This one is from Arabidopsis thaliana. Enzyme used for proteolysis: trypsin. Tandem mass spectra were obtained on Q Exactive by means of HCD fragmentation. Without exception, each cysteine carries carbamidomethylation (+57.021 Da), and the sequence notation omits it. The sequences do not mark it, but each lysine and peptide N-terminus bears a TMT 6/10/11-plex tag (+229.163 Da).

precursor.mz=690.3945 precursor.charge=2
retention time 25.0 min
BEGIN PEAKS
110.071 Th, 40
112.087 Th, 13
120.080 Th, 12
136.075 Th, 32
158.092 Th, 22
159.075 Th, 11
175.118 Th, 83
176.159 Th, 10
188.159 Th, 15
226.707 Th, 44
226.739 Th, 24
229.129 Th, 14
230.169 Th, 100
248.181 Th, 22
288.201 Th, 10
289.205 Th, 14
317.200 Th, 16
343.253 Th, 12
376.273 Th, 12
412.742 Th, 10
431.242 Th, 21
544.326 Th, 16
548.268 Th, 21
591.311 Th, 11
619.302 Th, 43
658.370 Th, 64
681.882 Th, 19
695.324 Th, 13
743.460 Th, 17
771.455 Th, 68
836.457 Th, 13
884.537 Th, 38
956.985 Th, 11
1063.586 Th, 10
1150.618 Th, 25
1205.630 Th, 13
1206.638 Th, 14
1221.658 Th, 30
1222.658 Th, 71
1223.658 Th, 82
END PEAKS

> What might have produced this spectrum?
SNLNLLYSAR
Est. probability: 99%

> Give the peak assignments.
{"y1": 175.118, "y7": 836.457, "y9": 1063.586, "b1": 317.200, "b2": 431.242, "b3": 544.326, "b4": 658.370, "b5": 771.455, "b6": 884.537, "y1-NH3": 158.092, "y2-NH3": 229.129, "a1": 289.205, "a5": 743.460, "parent-NH3++": 681.882, "int SA": 159.075, "imm R-NH3": 112.087, "imm Y": 136.075, "whole tag": 230.169}